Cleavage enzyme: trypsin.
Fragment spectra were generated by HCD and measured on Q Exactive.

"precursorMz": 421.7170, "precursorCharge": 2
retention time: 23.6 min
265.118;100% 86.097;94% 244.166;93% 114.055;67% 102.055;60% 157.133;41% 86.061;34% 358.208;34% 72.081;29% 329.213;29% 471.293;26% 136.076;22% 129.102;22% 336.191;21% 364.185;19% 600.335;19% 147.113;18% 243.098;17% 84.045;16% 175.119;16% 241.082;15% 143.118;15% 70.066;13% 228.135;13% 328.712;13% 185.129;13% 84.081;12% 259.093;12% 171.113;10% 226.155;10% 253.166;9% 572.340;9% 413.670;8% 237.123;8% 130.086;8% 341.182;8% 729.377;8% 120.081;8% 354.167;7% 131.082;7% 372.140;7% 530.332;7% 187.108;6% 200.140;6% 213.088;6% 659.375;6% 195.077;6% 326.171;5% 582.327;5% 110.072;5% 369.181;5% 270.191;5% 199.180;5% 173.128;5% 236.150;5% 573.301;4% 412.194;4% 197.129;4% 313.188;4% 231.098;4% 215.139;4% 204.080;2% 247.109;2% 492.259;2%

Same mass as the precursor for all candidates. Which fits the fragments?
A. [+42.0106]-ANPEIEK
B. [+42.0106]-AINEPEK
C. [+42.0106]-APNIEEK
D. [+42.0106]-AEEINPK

D

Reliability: 0.99
Ion assignments:
immonium P: 70.066
immonium E-H2O: 84.045
immonium K-NH3: 84.081
a1: 86.061
immonium L/I: 86.097
immonium E: 102.055
b1: 114.055
y1-H2O: 129.102
y1-NH3: 130.086
y1: 147.113
int IN-CO: 200.140
y2-H2O: 226.155
int IN: 228.135
int EE-CO: 231.098
y4^2+: 236.150
int EE-H2O: 241.082
b2: 243.098
y2: 244.166
int EE: 259.093
y3-NH3: 341.182
y3: 358.208
b3: 372.140
y4: 471.293
y5-H2O: 582.327
y5: 600.335
y6: 729.377